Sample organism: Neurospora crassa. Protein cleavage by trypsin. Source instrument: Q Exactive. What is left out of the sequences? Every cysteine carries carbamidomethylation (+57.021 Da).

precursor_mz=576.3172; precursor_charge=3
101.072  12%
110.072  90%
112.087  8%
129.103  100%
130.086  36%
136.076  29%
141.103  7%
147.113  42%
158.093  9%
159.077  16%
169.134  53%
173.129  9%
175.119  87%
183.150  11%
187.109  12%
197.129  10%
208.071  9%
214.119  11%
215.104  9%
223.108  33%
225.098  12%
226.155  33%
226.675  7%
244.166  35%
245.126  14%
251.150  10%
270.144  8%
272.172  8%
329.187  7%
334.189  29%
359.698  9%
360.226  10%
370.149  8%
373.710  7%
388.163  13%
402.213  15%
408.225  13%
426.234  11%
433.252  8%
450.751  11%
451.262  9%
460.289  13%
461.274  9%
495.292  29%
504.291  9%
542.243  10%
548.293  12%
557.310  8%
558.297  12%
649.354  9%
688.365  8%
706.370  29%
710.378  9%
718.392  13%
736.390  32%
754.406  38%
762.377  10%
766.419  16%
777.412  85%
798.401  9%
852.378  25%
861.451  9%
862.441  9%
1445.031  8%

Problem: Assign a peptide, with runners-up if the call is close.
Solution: TGTPKPATPVAGTSTNVK
Conf.: confident

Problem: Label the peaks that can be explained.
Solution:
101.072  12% unknown
110.072  90% unknown
112.087  8% unknown
129.103  100% y1-H2O
130.086  36% y1-NH3
136.076  29% unknown
141.103  7% unknown
147.113  42% y1
158.093  9% unknown
159.077  16% b2
169.134  53% unknown
173.129  9% unknown
175.119  87% unknown
183.150  11% unknown
187.109  12% unknown
197.129  10% unknown
208.071  9% unknown
214.119  11% unknown
215.104  9% unknown
223.108  33% unknown
225.098  12% unknown
226.155  33% unknown
226.675  7% unknown
244.166  35% unknown
245.126  14% unknown
251.150  10% unknown
270.144  8% internal-PAT
272.172  8% unknown
329.187  7% unknown
334.189  29% unknown
359.698  9% unknown
360.226  10% y3
370.149  8% unknown
373.710  7% unknown
388.163  13% unknown
402.213  15% unknown
408.225  13% unknown
426.234  11% b9^2+
433.252  8% unknown
450.751  11% unknown
451.262  9% unknown
460.289  13% unknown
461.274  9% y4
495.292  29% internal-PKPAT
504.291  9% unknown
542.243  10% unknown
548.293  12% unknown
557.310  8% unknown
558.297  12% unknown
649.354  9% y6
688.365  8% y7-H2O
706.370  29% y7
710.378  9% unknown
718.392  13% unknown
736.390  32% b8-H2O
754.406  38% b8
762.377  10% unknown
766.419  16% unknown
777.412  85% y8
798.401  9% unknown
852.378  25% unknown
861.451  9% unknown
862.441  9% unknown
1445.031  8% unknown